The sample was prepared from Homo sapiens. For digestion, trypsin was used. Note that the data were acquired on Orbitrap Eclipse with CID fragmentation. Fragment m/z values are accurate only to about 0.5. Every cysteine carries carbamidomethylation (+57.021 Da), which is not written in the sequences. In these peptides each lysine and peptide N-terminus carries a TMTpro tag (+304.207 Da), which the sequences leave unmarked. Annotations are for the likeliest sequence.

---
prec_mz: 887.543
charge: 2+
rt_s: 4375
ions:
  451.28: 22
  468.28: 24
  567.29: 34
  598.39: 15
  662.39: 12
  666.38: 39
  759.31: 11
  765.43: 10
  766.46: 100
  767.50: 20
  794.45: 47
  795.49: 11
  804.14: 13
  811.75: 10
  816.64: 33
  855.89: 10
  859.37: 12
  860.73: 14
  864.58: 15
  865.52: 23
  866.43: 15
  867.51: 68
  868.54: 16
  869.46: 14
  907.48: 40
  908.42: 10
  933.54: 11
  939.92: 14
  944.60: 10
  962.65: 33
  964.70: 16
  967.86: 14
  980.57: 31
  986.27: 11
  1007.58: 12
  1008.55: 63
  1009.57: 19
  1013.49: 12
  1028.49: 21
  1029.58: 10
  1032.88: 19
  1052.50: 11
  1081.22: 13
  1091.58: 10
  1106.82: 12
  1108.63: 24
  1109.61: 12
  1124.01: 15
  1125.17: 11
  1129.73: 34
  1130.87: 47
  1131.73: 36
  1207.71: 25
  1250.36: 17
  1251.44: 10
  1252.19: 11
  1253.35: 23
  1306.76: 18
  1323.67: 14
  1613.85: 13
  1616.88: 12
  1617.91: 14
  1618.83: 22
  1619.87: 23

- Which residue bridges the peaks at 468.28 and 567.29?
  A difference of 99.01 is observed; it matches valine (V), residue mass 99.07.

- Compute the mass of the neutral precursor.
  Result 1773.071 Da; calc: (m/z − 1.00728) × 2.

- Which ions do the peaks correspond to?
  451.28	y1 +K
598.39	y2 +F
766.46	y4 +PA
867.51	y5 +T
980.57	y6 +I
1108.63	y7 +Q
1207.71	y8 +V
1306.76	y9 +V
468.28	b1 +Y
567.29	b2 +V
666.38	b3 +V
794.45	b4 +Q
907.48	b5 +I
1008.55	b6 +T
1323.67	b9 +PAF
1091.58	y7-NH3
767.50	y4 M+1
795.49	b4 M+1
868.54	y5 M+1
908.42	b5 M+1
1009.57	b6 M+1
1109.61	y7 M+1

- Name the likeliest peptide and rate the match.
  YVVQITPAFK (confidence 0.99)

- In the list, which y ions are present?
  y1, y2, y4, y5, y6, y7, y8 and y9.

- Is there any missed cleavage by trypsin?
  It has none.

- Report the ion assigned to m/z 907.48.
  The signal at m/z 907.48 corresponds to b5, namely the first 5 residues (YVVQI), charge 1+.

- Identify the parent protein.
  Putative nucleotidyltransferase MAB21L1 (MAB21L1, Q13394), residues 166 to 175; the same sequence is also encoded elsewhere (other genes: 1).